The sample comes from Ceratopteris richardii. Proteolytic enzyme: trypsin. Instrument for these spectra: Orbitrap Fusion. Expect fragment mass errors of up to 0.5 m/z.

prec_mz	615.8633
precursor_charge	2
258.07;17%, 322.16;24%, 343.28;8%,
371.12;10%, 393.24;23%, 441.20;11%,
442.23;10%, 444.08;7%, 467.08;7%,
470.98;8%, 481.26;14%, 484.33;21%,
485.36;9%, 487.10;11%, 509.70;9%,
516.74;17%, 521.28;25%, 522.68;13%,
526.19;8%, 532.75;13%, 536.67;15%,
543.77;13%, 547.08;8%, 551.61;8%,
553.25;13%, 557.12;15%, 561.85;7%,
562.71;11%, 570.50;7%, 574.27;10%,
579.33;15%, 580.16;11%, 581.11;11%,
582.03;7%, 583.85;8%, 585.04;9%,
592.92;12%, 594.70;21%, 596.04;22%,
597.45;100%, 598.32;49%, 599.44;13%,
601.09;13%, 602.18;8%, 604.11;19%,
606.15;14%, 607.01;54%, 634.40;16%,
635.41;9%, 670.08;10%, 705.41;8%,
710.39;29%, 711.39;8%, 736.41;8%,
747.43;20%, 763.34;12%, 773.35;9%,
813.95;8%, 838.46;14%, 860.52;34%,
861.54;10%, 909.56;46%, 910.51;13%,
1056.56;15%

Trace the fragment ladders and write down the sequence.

With m/z 615.8633 and charge 2+, the precursor has a neutral mass of 1229.712 Da.

Start at 19.018 (water plus a proton) and follow the y series from the C-terminus:
y2 322.16: +303.14 = possibly F + R, or M(+15.99) + R (order not shown)
y3 393.24: +71.08 = A
y4 521.28: +128.04 = K/Q
y5 634.40: +113.12 = L/I
y6 747.43: +113.03 = L/I
y7 860.52: +113.09 = L/I
The gap from the last y ion to the whole peptide (MH+) is 370.20, which corresponds to an open gap

b series, reading in from the N-terminus, initial value a proton (1.007):
b(n) 258.07: +257.06 = possibly A + W, or C(+57.02) + P, or E + K/Q, or R + T (order not shown)
b(n) 371.12: +113.05 = L/I
b(n) 484.33: +113.21 = L/I
b(n) 597.45: +113.12 = L/I
b(n) 710.39: +112.94 = L/I
b(n) 838.46: +128.07 = K/Q
b(n) 909.56: +71.10 = A
b(n) 1056.56: +147.00 = F
From the final b ion to the full peptide (MH+, water subtracted): 156.15 = R

That gives <257.06>LLLL(K/Q)AFR; these steps do not settle the rest. L stands for leucine or isoleucine, which have the same mass.

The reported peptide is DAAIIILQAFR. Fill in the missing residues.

Gap 257.06 -> DAA (257.101)
Its calculated mass is 1229.713 Da, and the precursor gives 1229.712.

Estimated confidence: 99%
Fragment annotation:
b6: 597.45
precursor-18(2+): 607.01
b6 13C: 598.32
b9: 909.56
y7: 860.52
b7: 710.39
y4: 521.28
y2: 322.16
y3: 393.24
b5: 484.33
y6: 747.43
b3: 258.07
y5: 634.40
b6-18: 579.33
b10: 1056.56
b8: 838.46
b9 13C: 910.51
y7 13C: 861.54
b4: 371.12
b5 13C: 485.36
b7 13C: 711.39
a4: 343.28